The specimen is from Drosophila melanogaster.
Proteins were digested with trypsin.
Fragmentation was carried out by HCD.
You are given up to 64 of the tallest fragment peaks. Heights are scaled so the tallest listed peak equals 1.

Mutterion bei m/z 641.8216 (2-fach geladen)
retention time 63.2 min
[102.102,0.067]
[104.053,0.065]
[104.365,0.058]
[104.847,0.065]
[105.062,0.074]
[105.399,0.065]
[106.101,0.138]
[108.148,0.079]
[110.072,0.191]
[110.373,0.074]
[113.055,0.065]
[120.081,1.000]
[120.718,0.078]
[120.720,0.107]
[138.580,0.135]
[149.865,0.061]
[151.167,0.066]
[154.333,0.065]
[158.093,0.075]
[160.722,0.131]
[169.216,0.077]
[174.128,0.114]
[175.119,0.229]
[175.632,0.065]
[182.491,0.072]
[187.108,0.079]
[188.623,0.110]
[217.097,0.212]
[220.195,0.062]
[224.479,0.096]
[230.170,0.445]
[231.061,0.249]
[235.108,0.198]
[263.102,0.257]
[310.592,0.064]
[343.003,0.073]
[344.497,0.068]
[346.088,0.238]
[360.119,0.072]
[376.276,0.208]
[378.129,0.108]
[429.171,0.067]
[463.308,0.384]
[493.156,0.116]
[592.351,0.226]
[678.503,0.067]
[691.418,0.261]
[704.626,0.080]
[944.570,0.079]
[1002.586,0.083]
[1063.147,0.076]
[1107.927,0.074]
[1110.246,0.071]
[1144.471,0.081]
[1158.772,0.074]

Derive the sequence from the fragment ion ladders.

The precursor m/z of 641.8216 at charge 2+ translates to a neutral mass of 1281.629 Da.

y series | from C-terminus | start H2O + H+ (19.018):
y1 376.276: +357.258 = K(+229.16)
y2 463.308: +87.032 = S
y3 592.351: +129.043 = E
y4 691.418: +99.067 = V
Final y -> MH+: 591.22 = an unassigned stretch

Reading from the N-terminal end, the b series starts at a proton (1.007):
b2 263.102: +262.095 = a gap that may be D + F, or M + M (this step gives no order)
b3 378.129: +115.027 = D
b4 493.156: +115.027 = D

Given the precursor mass, the b ion at 493.156 and the y ion at 691.418 break bonds that are 99.07 apart: V

That gives [262.095]DDVVESK[+229.1629]; these steps do not settle the rest.

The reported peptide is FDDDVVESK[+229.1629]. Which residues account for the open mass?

The gap of 262.095 is FD, calculated 262.095.
Whole peptide: calculated 1281.629 Da, measured 1281.629.

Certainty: 99%
Interpreted peaks: 120.081 is imm F | 230.170 is intact tag | 235.108 is a_2 | 263.102 is b_2 | 346.088 is internal-DDD | 360.119 is b_3-H2O | 376.276 is y_1 | 378.129 is b_3 | 463.308 is y_2 | 493.156 is b_4 | 592.351 is y_3 | 691.418 is y_4